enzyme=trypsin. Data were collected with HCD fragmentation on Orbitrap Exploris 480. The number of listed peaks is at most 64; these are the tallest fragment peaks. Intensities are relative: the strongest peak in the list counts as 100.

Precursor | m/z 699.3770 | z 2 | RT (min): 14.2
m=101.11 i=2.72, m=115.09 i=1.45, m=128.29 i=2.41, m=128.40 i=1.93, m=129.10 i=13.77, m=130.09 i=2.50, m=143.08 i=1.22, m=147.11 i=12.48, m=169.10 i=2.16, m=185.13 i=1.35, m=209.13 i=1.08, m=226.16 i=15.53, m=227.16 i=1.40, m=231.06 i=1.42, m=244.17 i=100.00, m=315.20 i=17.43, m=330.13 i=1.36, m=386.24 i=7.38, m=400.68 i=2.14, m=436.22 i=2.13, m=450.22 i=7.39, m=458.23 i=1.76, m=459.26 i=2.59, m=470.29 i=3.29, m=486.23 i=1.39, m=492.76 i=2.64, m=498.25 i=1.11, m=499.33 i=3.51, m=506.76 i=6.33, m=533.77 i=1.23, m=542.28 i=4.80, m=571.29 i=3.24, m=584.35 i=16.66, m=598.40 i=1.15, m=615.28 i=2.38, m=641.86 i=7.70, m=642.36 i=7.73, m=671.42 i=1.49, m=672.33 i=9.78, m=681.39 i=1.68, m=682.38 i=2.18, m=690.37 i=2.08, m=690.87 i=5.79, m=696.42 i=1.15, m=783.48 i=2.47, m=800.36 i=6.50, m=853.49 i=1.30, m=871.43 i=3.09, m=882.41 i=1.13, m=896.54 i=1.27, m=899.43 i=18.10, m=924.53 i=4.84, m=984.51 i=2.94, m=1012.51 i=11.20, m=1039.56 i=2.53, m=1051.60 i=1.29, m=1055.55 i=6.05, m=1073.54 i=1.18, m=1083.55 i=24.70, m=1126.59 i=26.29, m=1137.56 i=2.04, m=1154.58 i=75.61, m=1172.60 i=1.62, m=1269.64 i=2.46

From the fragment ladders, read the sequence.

The precursor is at m/z 699.3770, its charge is 2+, and its neutral mass is 1396.739 Da.

y series from the C-terminal end, starting value H2O + H+ (19.018):
y1 147.11: +128.09 = K
y2 244.17: +97.06 = P
y3 315.20: +71.03 = A
y4 386.24: +71.04 = A
y5 499.33: +113.09 = L/I
y6 598.40: +99.07 = V
Last y ion to MH+: 799.35 = a gap (residues unknown)

We read the b series from the N-terminus, starting from a proton (1.007):
b2 231.06: +230.05 = tentatively D + D
b3 330.13: +99.07 = V
b5 615.28: +285.15 = a gap, perhaps E + R, or V + W
b7 800.36: +185.08 = a gap, perhaps A + N, or G + Q
b8 899.43: +99.07 = V
b9 1012.51: +113.08 = L/I
b10 1083.55: +71.04 = A
b11 1154.58: +71.03 = A
How far from the last b ion to MH+ minus water? 225.16 = a gap, perhaps K + P

Putting the steps together: <230.05>V<285.15><185.08>VLAAPK. This is not a full sequence. L stands for leucine or isoleucine, which have the same mass.

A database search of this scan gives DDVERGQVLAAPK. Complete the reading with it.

230.05 = DD (calculated 230.054)
285.15 = ER (calculated 285.144)
185.08 = GQ (calculated 185.080)
Its calculated mass is 1396.731 Da, and the precursor gives 1396.739.

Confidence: almost certain, 99%
Annotated peaks:
immonium K 101.11
internal-AA-CO 115.09
y1-H2O 129.10
y1-NH3 130.09
internal-AA 143.08
y1 147.11
internal-AP 169.10
internal-LA 185.13
y2-H2O 226.16
b2 231.06
y2 244.17
y3 315.20
b3 330.13
y4 386.24
b7++ 400.68
b8++ 450.22
y9++ 470.29
b9-NH3++ 498.25
y5 499.33
b9++ 506.76
b10-NH3++ 533.77
b10++ 542.28
y11++ 584.35
y6 598.40
b5 615.28
y12++ 641.86
y12++ M+1 642.36
prec-H2O++ 690.37
prec-NH3++ 690.87
b7 800.36
a8 871.43
b8-NH3 882.41
b8 899.43
a9 984.51
b9 1012.51
y10-NH3 1051.60
a10 1055.55
b10 1083.55
a11 1126.59
b11-NH3 1137.56
b11 1154.58